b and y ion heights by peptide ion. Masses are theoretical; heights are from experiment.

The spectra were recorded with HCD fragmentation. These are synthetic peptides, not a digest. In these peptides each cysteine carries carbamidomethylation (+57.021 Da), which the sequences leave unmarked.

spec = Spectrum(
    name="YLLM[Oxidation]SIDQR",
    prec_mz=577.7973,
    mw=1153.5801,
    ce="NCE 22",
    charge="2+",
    moz=[175.119, 277.155, 303.178, 383.182, 390.239, 418.204, 439.724, 496.266, 531.289, 537.274, 618.321, 624.306, 737.390, 765.356, 852.417, 878.440, 980.476, 991.524],
    relInt=[0.05, 0.75, 0.43, 0.04, 0.21, 0.20, 1.00, 0.16, 0.10, 0.20, 0.47, 0.04, 0.03, 0.47, 0.12, 0.66, 0.01, 0.04],
    assignment=["y1", "b2", "y2", "y6^2", "b3", "y3", "y7^2", "y8^2", "y4", "b4", "y5", "b5", "b6", "y6", "b7", "y7", "b8", "y8"]
)

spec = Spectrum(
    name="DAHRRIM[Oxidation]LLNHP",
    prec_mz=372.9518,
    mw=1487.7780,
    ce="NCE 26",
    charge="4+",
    moz=[116.071, 187.071, 250.477, 299.489, 318.670, 337.184, 337.192, 367.172, 375.212, 434.912, 448.730, 458.591, 480.257, 505.272, 561.814, 618.835],
    relInt=[1.00, 0.58, 0.05, 0.26, 0.06, 0.13, 0.13, 0.28, 0.06, 0.22, 0.31, 0.14, 0.10, 0.20, 0.23, 0.73],
    assignment=["y1", "b2", "b6^3", "b7^3", "b5^2", "b8^3", "y8^3", "y3", "b6^2", "y10^3", "b7^2", "y11^3", "y4", "b8^2", "b9^2", "b10^2"]
)

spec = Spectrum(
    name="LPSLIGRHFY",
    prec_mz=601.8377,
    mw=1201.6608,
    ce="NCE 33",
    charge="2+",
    moz=[182.081, 211.144, 298.176, 329.150, 396.711, 411.260, 437.767, 453.253, 466.208, 496.769, 511.301, 524.344, 545.296, 581.366, 622.310, 679.331, 737.467, 792.415, 874.526, 905.499, 992.531, 1089.584],
    relInt=[0.08, 0.11, 0.22, 0.13, 0.03, 0.11, 0.07, 0.05, 0.05, 0.12, 0.07, 0.02, 1.00, 0.01, 0.02, 0.48, 0.05, 0.48, 0.09, 0.25, 0.72, 0.18],
    assignment=["y1", "b2", "b3", "y2", "y6^2", "b4", "b8^2", "y7^2", "y3", "y8^2", "b9^2", "b5", "y9^2", "b6", "y4", "y5", "b7", "y6", "b8", "y7", "y8", "y9"]
)

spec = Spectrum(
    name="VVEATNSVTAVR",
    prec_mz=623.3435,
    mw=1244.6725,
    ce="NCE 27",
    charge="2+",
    moz=[175.119, 199.144, 274.187, 328.187, 345.224, 399.224, 424.235, 446.272, 459.754, 500.271, 524.275, 545.341, 573.809, 632.373, 701.346, 746.416, 800.415, 847.463, 901.463, 918.500, 1047.543, 1146.611],
    relInt=[0.09, 0.63, 0.05, 0.21, 0.10, 0.09, 0.02, 0.24, 0.01, 0.03, 0.07, 0.14, 0.05, 0.22, 0.02, 0.34, 0.01, 0.50, 0.05, 0.51, 1.00, 0.04],
    assignment=["y1", "b2", "y2", "b3", "y3", "b4", "y8^2", "y4", "y9^2", "b5", "y10^2", "y5", "y11^2", "y6", "b7", "y7", "b8", "y8", "b9", "y9", "y10", "y11"]
)

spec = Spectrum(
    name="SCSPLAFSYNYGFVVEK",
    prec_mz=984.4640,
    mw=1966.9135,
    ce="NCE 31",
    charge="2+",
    moz=[147.113, 248.070, 276.155, 335.102, 375.224, 432.155, 474.292, 545.239, 616.276, 621.361, 678.382, 763.344, 817.417, 841.445, 850.376, 860.933, 955.488, 1118.552, 1205.584, 1352.652, 1423.689, 1536.773, 1633.826, 1720.858],
    relInt=[0.15, 0.33, 0.22, 0.30, 0.41, 0.09, 0.31, 0.15, 0.18, 0.14, 0.44, 0.10, 0.37, 0.28, 0.01, 0.07, 0.34, 0.37, 1.00, 0.90, 0.54, 0.09, 0.15, 0.07],
    assignment=["y1", "b2", "y2", "b3", "y3", "b4", "y4", "b5", "b6", "y5", "y6", "b7", "y14^2", "y7", "b8", "y15^2", "y8", "y9", "y10", "y11", "y12", "y13", "y14", "y15"]
)

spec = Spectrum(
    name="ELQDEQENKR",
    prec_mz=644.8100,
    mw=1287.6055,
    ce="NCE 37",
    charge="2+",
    moz=[175.119, 303.214, 417.257, 459.717, 546.299, 674.358, 803.401, 918.428],
    relInt=[1.00, 0.11, 0.24, 0.13, 0.24, 0.34, 0.38, 0.62],
    assignment=["y1", "y2", "y3", "y7^2", "y4", "y5", "y6", "y7"]
)

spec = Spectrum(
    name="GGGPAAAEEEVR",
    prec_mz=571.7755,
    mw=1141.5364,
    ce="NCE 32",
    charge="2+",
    moz=[115.050, 172.072, 175.119, 269.124, 274.187, 340.162, 411.199, 486.243, 514.754, 532.273, 661.315, 732.352, 803.389, 874.427, 971.479],
    relInt=[0.08, 0.08, 0.48, 0.13, 0.12, 0.21, 0.19, 0.36, 0.17, 0.13, 0.44, 1.00, 0.75, 0.28, 0.12],
    assignment=["b2", "b3", "y1", "b4", "y2", "b5", "b6", "y9^2", "y10^2", "y4", "y5", "y6", "y7", "y8", "y9"]
)

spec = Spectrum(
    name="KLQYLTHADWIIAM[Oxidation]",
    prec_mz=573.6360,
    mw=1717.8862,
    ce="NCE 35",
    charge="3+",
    moz=[166.053, 237.090, 242.186, 350.174, 370.245, 442.753, 478.272, 533.308, 535.785, 628.825, 685.367, 741.909, 777.427, 884.499, 955.536, 1070.563, 1256.642, 1369.726],
    relInt=[1.00, 0.55, 0.04, 0.02, 0.02, 0.04, 0.03, 0.01, 0.50, 0.31, 0.15, 0.02, 0.02, 0.01, 0.01, 0.04, 0.02, 0.01],
    assignment=["y1", "y2", "b2", "y3", "b3", "b7^2", "b8^2", "b4", "b9^2", "b10^2", "b11^2", "b12^2", "b13^2", "b7", "b8", "b9", "b10", "b11"]
)